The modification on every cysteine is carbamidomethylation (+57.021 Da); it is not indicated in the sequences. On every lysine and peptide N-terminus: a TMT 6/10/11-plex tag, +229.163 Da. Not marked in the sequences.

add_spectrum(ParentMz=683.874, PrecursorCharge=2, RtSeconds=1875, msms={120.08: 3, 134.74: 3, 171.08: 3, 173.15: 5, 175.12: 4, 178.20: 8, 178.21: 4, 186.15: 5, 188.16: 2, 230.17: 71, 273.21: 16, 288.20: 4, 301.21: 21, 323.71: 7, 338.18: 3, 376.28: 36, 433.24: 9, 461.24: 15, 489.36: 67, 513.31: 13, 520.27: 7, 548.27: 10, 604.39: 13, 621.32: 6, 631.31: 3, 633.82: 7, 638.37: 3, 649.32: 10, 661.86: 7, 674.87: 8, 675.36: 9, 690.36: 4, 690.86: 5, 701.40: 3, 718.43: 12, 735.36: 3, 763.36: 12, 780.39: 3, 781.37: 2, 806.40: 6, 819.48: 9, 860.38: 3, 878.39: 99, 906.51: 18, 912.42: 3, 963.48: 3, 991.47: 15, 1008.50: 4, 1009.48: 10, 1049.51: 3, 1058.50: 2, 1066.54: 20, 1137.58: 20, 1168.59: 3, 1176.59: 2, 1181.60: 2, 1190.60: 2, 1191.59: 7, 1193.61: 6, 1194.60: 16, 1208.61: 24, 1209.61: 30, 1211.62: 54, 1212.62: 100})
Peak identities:
- 878.39: b6
- 230.17: intact tag
- 489.36: y2
- 376.28: y1
- 301.21: b1
- 1066.54: y7
- 906.51: y6
- 273.21: a1
- 461.24: b2
- 991.47: b7
- 604.39: y3
- 718.43: y4
- 763.36: b5
- 649.32: b4
- 548.27: b3
- 819.48: y5
- 675.36: precursor-17^2
- 433.24: a2
- 674.87: precursor-18^2
- 520.27: a3
- 621.32: a4
- 735.36: a5
- 1049.51: y7-17
- 860.38: b6-18
- 963.48: a7
- 701.40: y4-17
- 631.31: b4-18
Shortlist:
  ACSTNDLK - 99%
PTMs: only the fixed ones
Formula: C51[13C]8H101N13[15N]2O19S
Calculated mass: 1365.7328 Da
Bonds covered: 7 of 7
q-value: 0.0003
Protein match: Poly [ADP-ribose] polymerase 1 (Parp1, P11103)
Location: 255-262
Species: Mus musculus
Measured neutral mass: 1365.733 Da
Order not shown by the fragments: none

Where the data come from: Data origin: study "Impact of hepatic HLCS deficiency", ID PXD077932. Sample from Mus musculus. The sample: run type: fraction series; material: liver; genotype: Hlcs floxed; time: 24 h fasted; tmt mix: eGFP-injected control and iCre-injected Hlcs liver knockout; fraction: 14. Digestion was done with trypsin. The fragmentation method was HCD, and the measurements were made on Orbitrap Fusion Lumos.